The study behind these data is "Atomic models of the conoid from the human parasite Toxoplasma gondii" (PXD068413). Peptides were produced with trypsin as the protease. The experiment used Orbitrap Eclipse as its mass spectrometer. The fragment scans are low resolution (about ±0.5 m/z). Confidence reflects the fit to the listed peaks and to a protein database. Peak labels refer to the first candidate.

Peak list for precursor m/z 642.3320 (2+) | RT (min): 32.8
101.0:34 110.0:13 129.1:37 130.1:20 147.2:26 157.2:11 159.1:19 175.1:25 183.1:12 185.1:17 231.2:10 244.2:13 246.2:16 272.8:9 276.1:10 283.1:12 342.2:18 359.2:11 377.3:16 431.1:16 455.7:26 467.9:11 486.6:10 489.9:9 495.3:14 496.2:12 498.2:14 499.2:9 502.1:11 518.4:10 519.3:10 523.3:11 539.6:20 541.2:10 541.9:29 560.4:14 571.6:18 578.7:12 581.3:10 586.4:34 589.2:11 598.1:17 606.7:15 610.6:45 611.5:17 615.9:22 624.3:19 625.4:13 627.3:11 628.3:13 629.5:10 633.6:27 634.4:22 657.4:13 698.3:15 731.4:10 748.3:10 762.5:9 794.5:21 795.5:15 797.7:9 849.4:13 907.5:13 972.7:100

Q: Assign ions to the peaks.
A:
ion	m/z
y1-H2O	129.1
y5	586.4
precursor-H2O++	633.6
y1	147.2
y7	794.5
imm. W	159.1
y10++	571.6
y2	246.2
b4	377.3
b7	698.3
imm. H	110.0
y6	657.4
y8	907.5
b6	627.3
b4-H2O	359.2

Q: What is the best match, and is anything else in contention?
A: AAM[Oxidation]SLHAPGWVK
Certainty: firm

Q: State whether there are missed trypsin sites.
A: Missed sites: 0.

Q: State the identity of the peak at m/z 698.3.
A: The peak at m/z 698.3 belongs to b7, i.e. the first 7 residues (AAMSLHA), charge 1+.